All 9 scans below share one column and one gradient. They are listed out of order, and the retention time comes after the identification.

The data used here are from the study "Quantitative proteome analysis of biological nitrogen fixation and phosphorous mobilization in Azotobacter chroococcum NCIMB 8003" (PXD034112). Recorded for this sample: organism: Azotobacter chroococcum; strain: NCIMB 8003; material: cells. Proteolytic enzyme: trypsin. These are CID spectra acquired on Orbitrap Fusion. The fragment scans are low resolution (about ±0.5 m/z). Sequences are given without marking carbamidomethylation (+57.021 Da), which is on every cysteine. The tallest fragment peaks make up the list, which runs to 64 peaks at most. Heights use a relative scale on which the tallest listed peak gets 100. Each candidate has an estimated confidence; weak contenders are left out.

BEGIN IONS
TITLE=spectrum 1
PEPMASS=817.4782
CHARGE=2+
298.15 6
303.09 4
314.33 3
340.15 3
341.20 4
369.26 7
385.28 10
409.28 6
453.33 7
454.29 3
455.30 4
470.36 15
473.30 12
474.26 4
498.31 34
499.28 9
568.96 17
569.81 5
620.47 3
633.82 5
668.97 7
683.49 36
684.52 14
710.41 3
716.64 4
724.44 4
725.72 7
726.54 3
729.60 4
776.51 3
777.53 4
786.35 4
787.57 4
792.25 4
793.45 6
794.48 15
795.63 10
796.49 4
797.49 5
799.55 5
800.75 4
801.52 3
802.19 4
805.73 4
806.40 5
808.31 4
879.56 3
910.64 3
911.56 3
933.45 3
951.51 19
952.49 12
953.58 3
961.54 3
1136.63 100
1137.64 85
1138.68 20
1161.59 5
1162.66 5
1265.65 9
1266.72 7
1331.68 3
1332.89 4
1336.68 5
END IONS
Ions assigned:
ion	m/z
b3+	298.15
y3+	303.09
a4+	341.20
b4+	369.26
y5-H2O+	455.30
a5+	470.36
y5+	473.30
y5+ isotope	474.26
b5+	498.31
b5+ isotope	499.28
y11++	568.96
y13++	668.97
y7+	683.49
y7+ isotope	684.52
b7+	724.44
y8-H2O+	793.45
y8-NH3+	794.48
y8-NH3+ isotope	795.63
y9+	910.64
b9-H2O+	933.45
b9+	951.51
b9+ isotope	952.49
y11+	1136.63
y11+ isotope	1137.64
b11+	1161.59
y12+	1265.65
y12+ isotope	1266.72
b13+	1331.68
y13+	1336.68
Sequence: ALLAEPEVQPIGLGAR (prob. 99%)
Elution time: 64.3 minutes

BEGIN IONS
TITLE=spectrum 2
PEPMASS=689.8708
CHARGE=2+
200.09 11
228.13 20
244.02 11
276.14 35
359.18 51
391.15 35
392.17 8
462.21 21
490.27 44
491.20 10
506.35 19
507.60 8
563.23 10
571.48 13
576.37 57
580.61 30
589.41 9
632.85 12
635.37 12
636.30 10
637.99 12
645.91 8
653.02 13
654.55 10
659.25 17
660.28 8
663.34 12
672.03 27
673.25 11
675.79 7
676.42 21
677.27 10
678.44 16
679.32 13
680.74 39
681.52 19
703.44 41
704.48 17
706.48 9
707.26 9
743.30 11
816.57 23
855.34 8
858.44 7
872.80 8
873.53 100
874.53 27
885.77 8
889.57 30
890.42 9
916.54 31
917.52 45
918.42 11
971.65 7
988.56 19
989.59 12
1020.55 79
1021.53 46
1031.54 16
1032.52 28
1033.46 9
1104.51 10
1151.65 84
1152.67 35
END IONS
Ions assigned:
ion	m/z
a2+	200.09
b2+	228.13
y2+	276.14
b3+	359.18
y3+	391.15
y3+ isotope	392.17
y4+	490.27
y4+ isotope	491.20
b4+	506.35
b5+	563.23
y10++	576.37
y5+	589.41
y11++	632.85
b6+	676.42
b6+ isotope	677.27
precursor-H2O++	680.74
y6+	703.44
y6+ isotope	704.48
y7+	816.57
y8+	873.53
y8+ isotope	874.53
b8+	889.57
b8+ isotope	890.42
b9-NH3+	971.65
b9+	988.56
b9+ isotope	989.59
y9+	1020.55
y9+ isotope	1021.53
y10+	1151.65
y10+ isotope	1152.67
Sequence: NIMFGLNVVDTR (prob. 99%)
Elution time: 69.8 minutes

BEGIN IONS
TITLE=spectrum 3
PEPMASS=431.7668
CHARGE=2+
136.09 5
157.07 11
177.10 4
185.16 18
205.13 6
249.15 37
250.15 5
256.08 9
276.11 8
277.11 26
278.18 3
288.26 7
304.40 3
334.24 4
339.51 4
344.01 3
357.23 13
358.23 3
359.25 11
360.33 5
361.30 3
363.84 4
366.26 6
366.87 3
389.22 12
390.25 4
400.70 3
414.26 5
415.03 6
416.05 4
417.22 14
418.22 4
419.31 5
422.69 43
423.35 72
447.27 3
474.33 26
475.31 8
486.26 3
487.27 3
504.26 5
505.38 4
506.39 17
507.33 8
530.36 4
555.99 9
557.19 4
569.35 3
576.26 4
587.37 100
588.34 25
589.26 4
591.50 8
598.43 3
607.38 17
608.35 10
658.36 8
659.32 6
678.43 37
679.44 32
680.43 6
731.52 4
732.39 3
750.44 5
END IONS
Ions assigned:
ion	m/z
a2+	157.07
b2+	185.16
b3+	256.08
y2+	288.26
b4+	357.23
b4+ isotope	358.23
y3+	359.25
precursor-H2O++	422.69
b5-H2O+	486.26
b5+	504.26
y4+	506.39
y4+ isotope	507.33
y5+	607.38
y6+	678.43
b7+	731.52
Sequence: ALATFARL (prob. 99%)
Elution time: 52.6 minutes

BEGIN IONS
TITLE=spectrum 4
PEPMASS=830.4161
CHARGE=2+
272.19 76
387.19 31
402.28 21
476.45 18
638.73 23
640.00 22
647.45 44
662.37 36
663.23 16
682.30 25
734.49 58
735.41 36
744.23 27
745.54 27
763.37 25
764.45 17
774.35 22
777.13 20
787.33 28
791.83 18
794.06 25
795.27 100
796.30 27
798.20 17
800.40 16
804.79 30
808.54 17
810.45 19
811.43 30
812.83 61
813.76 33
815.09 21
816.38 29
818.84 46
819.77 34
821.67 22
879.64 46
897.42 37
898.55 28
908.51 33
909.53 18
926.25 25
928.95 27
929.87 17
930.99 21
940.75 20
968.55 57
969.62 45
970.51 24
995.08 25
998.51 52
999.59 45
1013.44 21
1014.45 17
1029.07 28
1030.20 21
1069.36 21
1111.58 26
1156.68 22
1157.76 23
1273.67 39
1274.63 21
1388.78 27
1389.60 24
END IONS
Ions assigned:
ion	m/z
y2+	272.19
y3+	387.19
y5+	647.45
b6+	662.37
b6+ isotope	663.23
y6+	734.49
y6+ isotope	735.41
b7+	763.37
precursor-H2O++	821.67
y7+	897.42
y8+	998.51
b9+	1013.44
b9+ isotope	1014.45
y9+	1111.58
b11+	1273.67
b11+ isotope	1274.63
b12+	1388.78
b12+ isotope	1389.60
Sequence: GYQEAITYSFIDPR (prob. 99%)
Elution time: 67.1 minutes

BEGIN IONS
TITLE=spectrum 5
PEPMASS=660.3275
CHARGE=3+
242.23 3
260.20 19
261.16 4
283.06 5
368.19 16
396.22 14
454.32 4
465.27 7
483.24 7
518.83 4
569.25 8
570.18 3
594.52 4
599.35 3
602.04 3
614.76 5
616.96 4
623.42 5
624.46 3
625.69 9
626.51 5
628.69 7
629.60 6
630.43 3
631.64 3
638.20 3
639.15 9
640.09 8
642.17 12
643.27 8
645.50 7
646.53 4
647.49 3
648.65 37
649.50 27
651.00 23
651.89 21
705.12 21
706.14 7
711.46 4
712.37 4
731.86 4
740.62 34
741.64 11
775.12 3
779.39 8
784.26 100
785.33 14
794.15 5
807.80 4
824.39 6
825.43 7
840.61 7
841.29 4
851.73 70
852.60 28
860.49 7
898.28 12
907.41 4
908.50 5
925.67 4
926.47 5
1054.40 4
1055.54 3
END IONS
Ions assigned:
ion	m/z
y2-H2O+	242.23
y2+	260.20
b4-NH3+	283.06
b5-NH3+	396.22
b6-NH3+	483.24
y9++	569.25
y10++	625.69
y12++	705.12
y13++	740.62
y6+	779.39
y14++	784.26
y15++	840.61
b17-H2O++ or b17-NH3++	851.73
y7+	907.41
Sequence: QGGGLSASALTEKDCEDIK (prob. 99%)
Elution time: 41.4 minutes

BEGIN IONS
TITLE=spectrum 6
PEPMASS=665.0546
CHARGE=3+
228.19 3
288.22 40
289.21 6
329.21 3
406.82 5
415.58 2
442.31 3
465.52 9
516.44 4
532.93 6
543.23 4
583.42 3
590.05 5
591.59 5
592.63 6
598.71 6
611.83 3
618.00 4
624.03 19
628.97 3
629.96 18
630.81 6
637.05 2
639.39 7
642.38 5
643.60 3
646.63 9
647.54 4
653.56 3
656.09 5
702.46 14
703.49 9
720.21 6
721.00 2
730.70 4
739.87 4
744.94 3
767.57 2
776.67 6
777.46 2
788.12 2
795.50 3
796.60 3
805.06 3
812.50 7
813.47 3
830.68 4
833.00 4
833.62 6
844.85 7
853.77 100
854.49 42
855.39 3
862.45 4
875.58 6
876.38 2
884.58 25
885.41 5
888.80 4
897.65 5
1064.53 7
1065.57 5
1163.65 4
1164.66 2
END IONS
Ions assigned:
ion	m/z
y2+	288.22
b3+	329.21
b4+	442.31
y7++	465.52
y4+	516.44
b9++	532.93
b11++	646.63
y10++	656.09
y5+	702.46
y12++	776.67
b7-NH3+	795.50
y13++	833.00
b14++	853.77
b9+	1064.53
b9+ isotope	1065.57
Sequence: SLQLIKEHDVKWIDLR (prob. 99%)
Elution time: 53.7 minutes

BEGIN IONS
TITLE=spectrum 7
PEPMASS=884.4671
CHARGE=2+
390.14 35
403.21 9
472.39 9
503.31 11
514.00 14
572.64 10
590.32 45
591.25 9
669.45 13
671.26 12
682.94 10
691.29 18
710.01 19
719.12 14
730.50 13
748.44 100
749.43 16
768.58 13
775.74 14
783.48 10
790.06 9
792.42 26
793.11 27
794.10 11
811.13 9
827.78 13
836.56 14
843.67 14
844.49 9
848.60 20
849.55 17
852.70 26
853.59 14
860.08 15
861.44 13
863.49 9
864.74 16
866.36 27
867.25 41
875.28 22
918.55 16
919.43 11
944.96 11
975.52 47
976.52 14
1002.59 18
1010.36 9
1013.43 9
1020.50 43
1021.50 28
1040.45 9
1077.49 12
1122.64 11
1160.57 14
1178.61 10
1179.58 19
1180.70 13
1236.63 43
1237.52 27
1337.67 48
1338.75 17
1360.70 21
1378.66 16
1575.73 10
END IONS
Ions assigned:
ion	m/z
y3+	390.14
a4+	403.21
y4+	503.31
y5+	590.32
y5+ isotope	591.25
y14++	669.45
y6+	691.29
y15++	719.12
y7+	748.44
y7+ isotope	749.43
y16++	792.42
y8+	861.44
y9+	918.55
y9+ isotope	919.43
y10+	975.52
y10+ isotope	976.52
b11-H2O+	1002.59
b11+	1020.50
b11+ isotope	1021.50
b12+	1077.49
y11+	1122.64
b13-H2O+	1160.57
b13+	1178.61
y12+	1179.58
y12+ isotope	1180.70
y13+	1236.63
y13+ isotope	1237.52
y14+	1337.67
y14+ isotope	1338.75
b15-H2O+	1360.70
b15+	1378.66
b17-H2O+	1575.73
Sequence: IAFVTGGM(+15.99)GGIGTSISQR (prob. 99%)
Elution time: 58.9 minutes

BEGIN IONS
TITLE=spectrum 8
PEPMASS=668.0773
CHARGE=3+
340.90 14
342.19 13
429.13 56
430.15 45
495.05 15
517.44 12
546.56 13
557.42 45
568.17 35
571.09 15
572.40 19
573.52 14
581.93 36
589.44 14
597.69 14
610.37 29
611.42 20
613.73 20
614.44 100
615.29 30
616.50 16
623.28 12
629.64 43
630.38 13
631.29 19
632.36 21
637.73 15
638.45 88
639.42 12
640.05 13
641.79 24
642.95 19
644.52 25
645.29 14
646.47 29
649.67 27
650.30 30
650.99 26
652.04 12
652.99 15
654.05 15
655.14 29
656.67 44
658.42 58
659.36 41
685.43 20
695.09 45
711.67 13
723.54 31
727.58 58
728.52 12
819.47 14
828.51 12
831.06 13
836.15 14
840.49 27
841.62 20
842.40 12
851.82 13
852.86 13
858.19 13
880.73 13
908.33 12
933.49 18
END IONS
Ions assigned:
ion	m/z
b10++	546.56
y5+	557.42
y16+++	568.17
b11++	581.93
y6+	614.44
y6+ isotope	615.29
b12++	638.45
b13++	695.09
b14++	723.54
y7+	727.58
y7+ isotope	728.52
y8+	840.49
y16++	851.82
b17++	858.19
Sequence: SVNPRQVVNPALIGGLVIR (prob. 99%)
Elution time: 65.6 minutes

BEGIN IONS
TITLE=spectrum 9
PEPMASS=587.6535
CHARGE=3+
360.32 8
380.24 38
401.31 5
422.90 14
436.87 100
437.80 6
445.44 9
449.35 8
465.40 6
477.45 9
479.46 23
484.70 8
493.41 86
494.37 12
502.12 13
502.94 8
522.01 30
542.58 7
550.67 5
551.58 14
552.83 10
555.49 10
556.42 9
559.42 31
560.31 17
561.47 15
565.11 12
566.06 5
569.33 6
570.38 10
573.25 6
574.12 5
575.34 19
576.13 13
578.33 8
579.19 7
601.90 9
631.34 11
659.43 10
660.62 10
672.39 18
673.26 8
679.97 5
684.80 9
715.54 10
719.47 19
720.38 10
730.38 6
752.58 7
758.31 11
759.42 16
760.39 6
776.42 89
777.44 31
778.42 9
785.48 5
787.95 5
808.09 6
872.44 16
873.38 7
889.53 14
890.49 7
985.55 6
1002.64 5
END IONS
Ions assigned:
ion	m/z
y6++	360.32
b7++	380.24
y3+	401.31
b8++	436.87
y8++	445.44
b9++	493.41
y9++ or y13+++	502.12
b10++	522.01
y5+	559.42
b11++	601.90
b6+	631.34
y6+	719.47
y6+ isotope	720.38
y13++	752.58
b7+	759.42
b7+ isotope	760.39
y7+	776.42
y7+ isotope	777.44
y14++	787.95
b8+	872.44
b8+ isotope	873.38
y8+	889.53
y8+ isotope	890.49
b9+	985.55
y9+	1002.64
Sequence: DAAHHVQLLGCGTILR (prob. 99%)
Elution time: 47.7 minutes